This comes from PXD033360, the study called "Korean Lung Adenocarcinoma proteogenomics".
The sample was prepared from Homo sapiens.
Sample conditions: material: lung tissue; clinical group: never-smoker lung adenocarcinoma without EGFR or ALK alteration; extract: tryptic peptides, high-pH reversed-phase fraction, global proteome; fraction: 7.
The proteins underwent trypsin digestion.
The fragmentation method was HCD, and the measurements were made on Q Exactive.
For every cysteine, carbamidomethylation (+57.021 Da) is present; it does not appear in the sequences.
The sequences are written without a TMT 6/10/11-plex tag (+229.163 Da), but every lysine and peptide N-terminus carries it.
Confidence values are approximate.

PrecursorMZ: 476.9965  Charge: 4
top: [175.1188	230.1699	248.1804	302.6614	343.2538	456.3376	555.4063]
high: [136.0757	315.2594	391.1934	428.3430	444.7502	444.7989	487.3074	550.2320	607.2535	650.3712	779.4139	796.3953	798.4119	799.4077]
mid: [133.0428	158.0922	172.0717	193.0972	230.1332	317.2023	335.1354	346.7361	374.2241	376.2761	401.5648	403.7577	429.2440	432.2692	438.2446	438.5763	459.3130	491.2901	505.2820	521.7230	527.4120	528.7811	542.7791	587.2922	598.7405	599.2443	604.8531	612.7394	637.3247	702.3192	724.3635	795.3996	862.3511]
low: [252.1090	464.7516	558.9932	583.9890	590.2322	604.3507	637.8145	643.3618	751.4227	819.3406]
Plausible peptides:
1. LIVHNGYCDGRSER (confidence 0.99)
Modified residues: only the fixed ones; Calculated mass: 1903.9526 Da; Mass error: +2.3 ppm; Share of listed intensity explained: 62%; Cleavages seen: 9 of 13; Protein match: Retinol-binding protein 4 (RBP4, P02753); Location: 185-198; Organism: Homo sapiens; Measured neutral mass: 1903.957 Da; Order taken from the database: Y7-D9, G10-R11, S12-E13
Peak annotations: 175.12 -> y1 | 391.19 -> y3 | 302.66 -> y5^2 | 521.72 -> y8^2 | 550.23 -> y9^2 | 607.25 -> y10^2 | 343.25 -> b1 | 456.34 -> b2 | 555.41 -> b3 | 346.74 -> b4^2 | 403.76 -> b5^2 | 432.27 -> b6^2 | 158.09 -> y1-17 | 587.29 -> y5-17 | 702.32 -> y6-17 | 862.35 -> y7-17 | 598.74 -> y10-17^2 | 505.28 -> b7-17^2 | 315.26 -> a1 | 428.34 -> a2 | 527.41 -> a3 | 172.07 -> NG internal | 252.11 -> HN internal | 335.14 -> NGY internal | 133.04 -> immonium C(cam) | 136.08 -> immonium Y | 230.17 -> cleaved tag